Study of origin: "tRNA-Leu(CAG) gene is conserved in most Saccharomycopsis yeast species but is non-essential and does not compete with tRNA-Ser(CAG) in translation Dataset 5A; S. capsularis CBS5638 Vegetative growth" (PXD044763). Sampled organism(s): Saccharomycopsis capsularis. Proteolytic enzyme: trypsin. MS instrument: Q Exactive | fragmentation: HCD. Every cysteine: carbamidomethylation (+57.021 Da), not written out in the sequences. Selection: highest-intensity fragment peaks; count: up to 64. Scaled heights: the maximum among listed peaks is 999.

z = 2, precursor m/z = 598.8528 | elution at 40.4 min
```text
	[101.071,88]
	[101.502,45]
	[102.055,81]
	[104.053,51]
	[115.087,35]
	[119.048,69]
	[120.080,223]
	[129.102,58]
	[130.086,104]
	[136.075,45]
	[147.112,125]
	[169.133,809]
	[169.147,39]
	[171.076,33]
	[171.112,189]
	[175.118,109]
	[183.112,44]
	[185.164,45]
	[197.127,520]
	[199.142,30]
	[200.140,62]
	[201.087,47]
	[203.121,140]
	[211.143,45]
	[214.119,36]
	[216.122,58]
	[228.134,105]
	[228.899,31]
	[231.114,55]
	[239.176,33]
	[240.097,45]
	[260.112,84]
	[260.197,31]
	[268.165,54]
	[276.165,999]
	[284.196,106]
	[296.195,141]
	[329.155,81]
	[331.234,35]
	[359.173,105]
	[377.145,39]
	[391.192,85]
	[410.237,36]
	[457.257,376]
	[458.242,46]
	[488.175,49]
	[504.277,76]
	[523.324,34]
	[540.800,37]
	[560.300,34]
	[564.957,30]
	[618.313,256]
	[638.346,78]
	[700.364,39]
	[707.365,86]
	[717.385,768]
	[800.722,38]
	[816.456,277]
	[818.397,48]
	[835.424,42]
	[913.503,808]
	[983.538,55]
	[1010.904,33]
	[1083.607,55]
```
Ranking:
#1 LGLPVVNLN[+0.9840]TR: 99%
Formula: C53H93N15O16 | Monoisotopic mass: 1195.6925 Da | Precursor mass error: -1.2 ppm | Intensity explained: 72% | Backbone bonds with an ion: 10 of 10 | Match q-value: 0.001 | Protein match: aspartate--tRNA ligase (DASC09_031610, A0AAV5QMP2) | Protein positions: 214-224 | Measured neutral mass: 1195.691 Da
Assignments:
m/z 169.133: int. PV-CO
m/z 171.112: b2+
m/z 175.118: y1+
m/z 197.127: int. PV
m/z 199.142: int. VV
m/z 200.140: int. NL-CO
m/z 211.143: int. LP
m/z 214.119: int. VN
m/z 228.134: int. NL
m/z 268.165: int. GLP
m/z 276.165: y2+
m/z 284.196: b3+
m/z 296.195: int. PVV
m/z 391.192: y3+
m/z 410.237: int. PVVN
m/z 457.257: y8++
m/z 504.277: y4+
m/z 523.324: int. PVVNL
m/z 618.313: y5+
m/z 638.346: int. PVVNLN[+0.9840]
m/z 700.364: y6-NH3+
m/z 717.385: y6+
m/z 816.456: y7+
m/z 913.503: y8+
m/z 1083.607: y10+